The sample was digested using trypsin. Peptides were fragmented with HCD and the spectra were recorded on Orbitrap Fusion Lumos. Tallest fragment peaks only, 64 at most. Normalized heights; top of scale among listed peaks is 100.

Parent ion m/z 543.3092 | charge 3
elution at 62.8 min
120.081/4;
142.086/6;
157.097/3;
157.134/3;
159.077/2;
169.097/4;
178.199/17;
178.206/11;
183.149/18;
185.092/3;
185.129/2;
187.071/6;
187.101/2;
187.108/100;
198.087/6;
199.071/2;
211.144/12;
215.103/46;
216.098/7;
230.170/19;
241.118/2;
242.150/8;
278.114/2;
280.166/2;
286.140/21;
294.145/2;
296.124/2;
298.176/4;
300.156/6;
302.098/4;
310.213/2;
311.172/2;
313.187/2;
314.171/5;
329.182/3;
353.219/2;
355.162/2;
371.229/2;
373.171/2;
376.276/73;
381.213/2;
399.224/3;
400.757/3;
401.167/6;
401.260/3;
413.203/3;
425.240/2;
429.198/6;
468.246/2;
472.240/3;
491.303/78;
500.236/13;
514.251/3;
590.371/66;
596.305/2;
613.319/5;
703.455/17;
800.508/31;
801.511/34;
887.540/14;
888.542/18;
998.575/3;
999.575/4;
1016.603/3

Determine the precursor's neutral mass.
That works out to 1626.906 Da: (m/z − 1.00728) × 3.

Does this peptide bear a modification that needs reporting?
Yes (a TMT 6/10/11-plex tag on K13).

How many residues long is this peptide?
13 residues in total.

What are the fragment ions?
376.276 y1 +K[+229.1629]
491.303 y2 +D
590.371 y3 +V
703.455 y4 +L
800.508 y5 +P
400.757 y5++
887.540 y6 +S
215.103 b2 +DV
314.171 b3 +V
429.198 b4 +D
500.236 b5 +A
613.319 b6 +L
998.575 y7-NH3
187.108 a2
472.240 a5
157.097 int SP-CO
157.134 int AL-CO
159.077 int DA-CO
183.149 int PL-CO
185.092 int SP
185.129 int AL
187.071 int DA
198.087 int QS-H2O
211.144 int PL
216.098 int QS
242.150 int LQ
280.166 int SPL-H2O
286.140 int VDA
298.176 int SPL
300.156 int DAL
310.213 int PLV
311.172 int LQS-H2O
313.187 int ALQ
329.182 int LQS
399.224 int VDAL
425.240 int PLVD
230.170 whole tag

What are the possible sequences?
DVVDALQSPLVDK[+229.1629] (firm)

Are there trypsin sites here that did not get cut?
The peptide contains none.

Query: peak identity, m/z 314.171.
The peak at m/z 314.171 is assigned to b3, which represents the first 3 residues (DVV), charge 1+.

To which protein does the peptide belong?
Acyl-coenzyme A thioesterase 1 (Acot1, O55137), residues 291 to 303.